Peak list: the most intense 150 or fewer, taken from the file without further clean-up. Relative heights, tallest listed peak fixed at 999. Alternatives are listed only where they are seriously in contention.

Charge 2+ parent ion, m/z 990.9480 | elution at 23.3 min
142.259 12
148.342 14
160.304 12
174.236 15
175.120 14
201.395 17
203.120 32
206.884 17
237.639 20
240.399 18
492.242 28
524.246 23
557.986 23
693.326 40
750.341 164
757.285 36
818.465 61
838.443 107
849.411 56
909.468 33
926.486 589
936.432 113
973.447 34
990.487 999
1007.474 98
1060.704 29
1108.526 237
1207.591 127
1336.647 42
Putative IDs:
- MVGENNEVTASVGGGSSGNSK: 0.90
PTMs: none; Elemental formula: C77H129N25O34S; Theoretical neutral mass: 1979.8854 Da; Error: -2.0 ppm; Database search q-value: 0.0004
Explained peaks:
* 492.242 = y5
* 693.326 = y8
* 750.341 = y9
* 849.411 = y10
* 936.432 = y11
* 1007.474 = y12
* 1108.526 = y13
* 1207.591 = y14
* 1336.647 = y15
* 757.285 = b7-NH3
* 203.120 = a2

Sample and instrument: Sample organism: Arabidopsis thaliana. Protein cleavage by trypsin.